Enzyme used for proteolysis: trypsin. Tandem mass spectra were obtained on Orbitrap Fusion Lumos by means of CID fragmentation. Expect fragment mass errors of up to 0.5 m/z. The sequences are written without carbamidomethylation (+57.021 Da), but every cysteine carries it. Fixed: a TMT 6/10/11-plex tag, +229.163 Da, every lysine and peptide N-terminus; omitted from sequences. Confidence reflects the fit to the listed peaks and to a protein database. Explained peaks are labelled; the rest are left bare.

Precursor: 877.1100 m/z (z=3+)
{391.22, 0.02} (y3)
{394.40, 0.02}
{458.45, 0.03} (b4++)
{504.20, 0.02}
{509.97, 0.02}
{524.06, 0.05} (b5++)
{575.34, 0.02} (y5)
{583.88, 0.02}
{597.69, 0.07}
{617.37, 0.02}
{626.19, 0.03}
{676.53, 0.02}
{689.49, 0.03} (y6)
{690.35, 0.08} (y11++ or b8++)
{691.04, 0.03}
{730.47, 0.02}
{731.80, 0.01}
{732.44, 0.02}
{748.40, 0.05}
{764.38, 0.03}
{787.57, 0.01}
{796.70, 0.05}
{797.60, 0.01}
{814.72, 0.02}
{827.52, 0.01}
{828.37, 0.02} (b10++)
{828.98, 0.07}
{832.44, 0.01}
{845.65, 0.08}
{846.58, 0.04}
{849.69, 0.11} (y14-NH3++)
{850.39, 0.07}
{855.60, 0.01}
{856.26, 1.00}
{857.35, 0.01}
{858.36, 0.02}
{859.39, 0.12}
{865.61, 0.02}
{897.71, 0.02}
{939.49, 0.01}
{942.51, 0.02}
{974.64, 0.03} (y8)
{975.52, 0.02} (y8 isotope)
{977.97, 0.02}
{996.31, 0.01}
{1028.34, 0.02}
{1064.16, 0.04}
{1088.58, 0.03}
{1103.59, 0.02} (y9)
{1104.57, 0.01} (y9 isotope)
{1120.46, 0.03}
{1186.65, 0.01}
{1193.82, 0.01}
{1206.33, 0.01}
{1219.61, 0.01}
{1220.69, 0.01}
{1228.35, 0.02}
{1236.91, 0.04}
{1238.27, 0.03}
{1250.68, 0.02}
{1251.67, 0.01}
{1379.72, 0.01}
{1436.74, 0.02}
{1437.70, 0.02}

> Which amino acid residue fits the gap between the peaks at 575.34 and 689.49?
A residue mass of 114.04, that of asparagine (N), matches the observed gap of 114.15.

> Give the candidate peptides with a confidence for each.
#1 KAEQMFGEM[Oxidation]EVWNAISER - very strong, 99%